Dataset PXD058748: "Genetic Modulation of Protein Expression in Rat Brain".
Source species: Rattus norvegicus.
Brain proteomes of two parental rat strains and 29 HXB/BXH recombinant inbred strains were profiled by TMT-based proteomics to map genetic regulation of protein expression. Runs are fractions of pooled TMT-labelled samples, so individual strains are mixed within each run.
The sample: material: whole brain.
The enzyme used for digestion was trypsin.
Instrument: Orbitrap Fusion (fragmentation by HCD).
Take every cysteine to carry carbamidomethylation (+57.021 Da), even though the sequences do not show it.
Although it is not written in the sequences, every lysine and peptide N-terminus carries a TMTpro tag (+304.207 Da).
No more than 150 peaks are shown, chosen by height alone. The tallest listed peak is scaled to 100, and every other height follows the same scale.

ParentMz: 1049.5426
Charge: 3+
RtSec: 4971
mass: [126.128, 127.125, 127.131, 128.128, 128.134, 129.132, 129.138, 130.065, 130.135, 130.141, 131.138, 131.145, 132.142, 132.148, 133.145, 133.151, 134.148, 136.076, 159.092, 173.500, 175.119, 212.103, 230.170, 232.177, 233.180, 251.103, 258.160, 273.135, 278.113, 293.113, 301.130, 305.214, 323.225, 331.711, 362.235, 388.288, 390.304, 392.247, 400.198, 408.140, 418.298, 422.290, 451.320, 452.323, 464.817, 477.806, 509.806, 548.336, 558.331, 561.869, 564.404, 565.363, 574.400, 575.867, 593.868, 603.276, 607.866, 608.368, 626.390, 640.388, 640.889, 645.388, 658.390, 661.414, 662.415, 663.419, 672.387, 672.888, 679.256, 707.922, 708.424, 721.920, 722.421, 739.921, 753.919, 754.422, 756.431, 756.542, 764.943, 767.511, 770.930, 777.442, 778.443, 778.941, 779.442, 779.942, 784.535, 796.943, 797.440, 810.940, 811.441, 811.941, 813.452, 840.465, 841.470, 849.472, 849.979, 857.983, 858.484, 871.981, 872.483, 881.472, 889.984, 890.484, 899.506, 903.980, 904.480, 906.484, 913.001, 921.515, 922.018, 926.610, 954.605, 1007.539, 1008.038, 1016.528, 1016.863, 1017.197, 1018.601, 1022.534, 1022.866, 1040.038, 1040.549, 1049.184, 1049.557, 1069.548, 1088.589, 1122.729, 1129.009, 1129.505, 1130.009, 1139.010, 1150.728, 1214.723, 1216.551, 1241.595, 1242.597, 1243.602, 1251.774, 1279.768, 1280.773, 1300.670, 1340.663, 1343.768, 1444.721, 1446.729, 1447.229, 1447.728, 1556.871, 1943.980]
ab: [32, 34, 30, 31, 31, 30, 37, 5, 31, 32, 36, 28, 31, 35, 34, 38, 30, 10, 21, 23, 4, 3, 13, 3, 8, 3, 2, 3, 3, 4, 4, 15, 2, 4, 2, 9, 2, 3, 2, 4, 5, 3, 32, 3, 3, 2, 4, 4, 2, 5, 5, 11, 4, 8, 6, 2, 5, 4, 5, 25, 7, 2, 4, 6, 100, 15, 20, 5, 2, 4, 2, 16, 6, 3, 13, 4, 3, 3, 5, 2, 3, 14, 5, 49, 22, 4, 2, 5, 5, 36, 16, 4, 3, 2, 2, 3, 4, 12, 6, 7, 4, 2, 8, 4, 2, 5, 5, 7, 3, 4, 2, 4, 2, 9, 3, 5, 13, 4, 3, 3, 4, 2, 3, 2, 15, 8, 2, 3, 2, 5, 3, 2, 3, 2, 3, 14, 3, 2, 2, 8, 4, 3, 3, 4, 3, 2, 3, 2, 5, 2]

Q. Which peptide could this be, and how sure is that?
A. {"LRPISM[+15.9949]PVEYNWVGDYEDPNK": "99%"}

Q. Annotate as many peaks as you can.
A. 662.415: y3 | 133.151: tag reporter | 129.138: tag reporter | 810.940: b11²⁺ | 131.138: tag reporter | 132.148: tag reporter | 127.125: tag reporter | 133.145: tag reporter | 126.128: tag reporter | 130.141: tag reporter | 451.320: y1 | 130.135: tag reporter | 128.134: tag reporter | 132.142: tag reporter | 128.128: tag reporter | 127.131: tag reporter | 129.132: tag reporter | 134.148: tag reporter | 131.145: tag reporter | 159.092: Imm-W | 672.387: b9²⁺ | 811.441: b11²⁺ M+1 | 663.419: y3 M+1 | 305.214: intact tag | 1241.595: y8 | 777.442: y4 | 753.919: b10²⁺ | 565.363: y2 | 136.076: Imm-Y | 1279.768: b9-CH4SO | 1069.548: y6 | 906.484: y5 | 1556.871: b11-CH4SO | 607.866: b8²⁺ | 672.888: b9²⁺ M+1 | 904.480: b12²⁺ M+1 | 418.298: b1 | 903.980: b12²⁺ | 778.443: y4 M+1 | 754.422: b10²⁺ M+1 | 811.941: b11²⁺ M+2 | 1280.773: b9-CH4SO M+1 | 608.368: b8²⁺ M+1 | 509.806: b6²⁺ | 574.400: b2 | 1343.768: b9 | 548.336: y2-NH3 | 293.113: int EY | 331.711: y3²⁺ | 408.140: int DYE | 301.130: int NW | 1242.597: y8 M+1 | 1340.663: y9 | 1018.601: b6 | 273.135: int NW-CO | 278.113: int YN | 1150.728: b8-CH4SO | 452.323: y1 M+1 | 212.103: int PN | 756.542: a4 | 767.511: b4-NH3 | 954.605: b6-CH4SO | 390.304: a1 | 603.276: int PVEYN | 558.331: b7²⁺ | 400.198: int NWV | 645.388: y3-NH3 | 784.535: b4 | 1243.602: y8 M+2 | 1214.723: b8

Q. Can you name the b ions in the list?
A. b1, b2, b4, b6, b7, b8, b9, b10, b11 and b12.

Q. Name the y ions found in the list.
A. y1, y2, y3, y4, y5, y6, y8 and y9.